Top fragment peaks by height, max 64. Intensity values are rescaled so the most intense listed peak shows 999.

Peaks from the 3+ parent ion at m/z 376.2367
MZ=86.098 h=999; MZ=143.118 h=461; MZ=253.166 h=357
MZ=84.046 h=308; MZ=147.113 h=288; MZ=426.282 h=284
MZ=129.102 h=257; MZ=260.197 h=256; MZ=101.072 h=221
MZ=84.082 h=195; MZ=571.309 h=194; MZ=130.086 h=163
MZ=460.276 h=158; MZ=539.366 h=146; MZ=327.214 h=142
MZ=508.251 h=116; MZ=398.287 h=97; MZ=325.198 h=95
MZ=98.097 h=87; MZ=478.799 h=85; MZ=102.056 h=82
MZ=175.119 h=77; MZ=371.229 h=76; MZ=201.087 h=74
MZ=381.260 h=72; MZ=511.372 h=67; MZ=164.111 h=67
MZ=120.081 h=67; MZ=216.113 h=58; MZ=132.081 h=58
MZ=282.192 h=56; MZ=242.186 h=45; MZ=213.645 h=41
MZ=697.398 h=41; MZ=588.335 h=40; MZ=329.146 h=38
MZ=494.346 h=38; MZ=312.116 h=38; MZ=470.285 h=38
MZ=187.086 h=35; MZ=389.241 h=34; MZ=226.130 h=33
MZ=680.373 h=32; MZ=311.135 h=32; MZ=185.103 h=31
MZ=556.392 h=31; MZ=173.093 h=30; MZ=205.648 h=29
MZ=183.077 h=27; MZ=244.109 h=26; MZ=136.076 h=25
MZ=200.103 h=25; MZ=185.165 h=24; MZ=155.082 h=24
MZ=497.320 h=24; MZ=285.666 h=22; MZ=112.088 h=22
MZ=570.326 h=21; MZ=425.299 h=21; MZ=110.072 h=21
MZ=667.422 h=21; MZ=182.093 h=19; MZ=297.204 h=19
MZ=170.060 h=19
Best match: (+57.02)-LRVLQAELK
Probability correct: 90%
Modifications: carbamidomethylation on the N-terminus; Calculated monoisotopic mass: 1125.6870 Da; Explained intensity: 77%; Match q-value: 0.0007; Protein match: Acetyl-CoA carboxylase 1 (ACACA, Q13085); Species: Homo sapiens; Neutral mass: 1125.688 Da; Order not fixed by the main ion series: none
Peak annotations:
MZ=86.098 h=999 annotation=L/I immonium; MZ=143.118 h=461 annotation=a1; MZ=253.166 h=357 annotation=unassigned
MZ=84.046 h=308 annotation=E-H2O immonium; MZ=147.113 h=288 annotation=y1; MZ=426.282 h=284 annotation=b3
MZ=129.102 h=257 annotation=y1-H2O; MZ=260.197 h=256 annotation=y2; MZ=101.072 h=221 annotation=Q immonium
MZ=84.082 h=195 annotation=K-NH3 immonium; MZ=571.309 h=194 annotation=y5-NH3; MZ=130.086 h=163 annotation=y1-NH3
MZ=460.276 h=158 annotation=y4; MZ=539.366 h=146 annotation=b4; MZ=327.214 h=142 annotation=b2
MZ=508.251 h=116 annotation=unassigned; MZ=398.287 h=97 annotation=a3; MZ=325.198 h=95 annotation=unassigned
MZ=98.097 h=87 annotation=unassigned; MZ=478.799 h=85 annotation=y8²⁺; MZ=102.056 h=82 annotation=E immonium
MZ=175.119 h=77 annotation=unassigned; MZ=371.229 h=76 annotation=y3-H2O; MZ=201.087 h=74 annotation=int. AE
MZ=381.260 h=72 annotation=unassigned; MZ=511.372 h=67 annotation=a4; MZ=164.111 h=67 annotation=b2²⁺
MZ=120.081 h=67 annotation=unassigned; MZ=216.113 h=58 annotation=unassigned; MZ=132.081 h=58 annotation=unassigned
MZ=282.192 h=56 annotation=unassigned; MZ=242.186 h=45 annotation=y2-H2O; MZ=213.645 h=41 annotation=b3²⁺
MZ=697.398 h=41 annotation=unassigned; MZ=588.335 h=40 annotation=y5; MZ=329.146 h=38 annotation=int. QAE
MZ=494.346 h=38 annotation=unassigned; MZ=312.116 h=38 annotation=unassigned; MZ=470.285 h=38 annotation=y8-NH3²⁺
MZ=187.086 h=35 annotation=unassigned; MZ=389.241 h=34 annotation=y3; MZ=226.130 h=33 annotation=unassigned
MZ=680.373 h=32 annotation=unassigned; MZ=311.135 h=32 annotation=int. QAE-H2O; MZ=185.103 h=31 annotation=unassigned
MZ=556.392 h=31 annotation=unassigned; MZ=173.093 h=30 annotation=int. AE-CO; MZ=205.648 h=29 annotation=unassigned
MZ=183.077 h=27 annotation=int. AE-H2O; MZ=244.109 h=26 annotation=unassigned; MZ=136.076 h=25 annotation=unassigned
MZ=200.103 h=25 annotation=int. QA; MZ=185.165 h=24 annotation=unassigned; MZ=155.082 h=24 annotation=unassigned
MZ=497.320 h=24 annotation=int. RVLQ; MZ=285.666 h=22 annotation=y5-H2O²⁺; MZ=112.088 h=22 annotation=R-NH3 immonium
MZ=570.326 h=21 annotation=y5-H2O; MZ=425.299 h=21 annotation=unassigned; MZ=110.072 h=21 annotation=unassigned
MZ=667.422 h=21 annotation=b5; MZ=182.093 h=19 annotation=unassigned; MZ=297.204 h=19 annotation=unassigned
MZ=170.060 h=19 annotation=unassigned

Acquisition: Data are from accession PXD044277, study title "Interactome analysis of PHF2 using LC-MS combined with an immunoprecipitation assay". The sample comes from Homo sapiens. Conditions of this sample: strain: HepG2; material: cells; genotype: overexpression of Flag/SBP-tagged PHF2; extract: streptavidin affinity pull-down; treatment: bait: Flag/SBP-PHF2. Enzymatic digestion was performed using trypsin. Note that the data were acquired on Q Exactive with HCD fragmentation.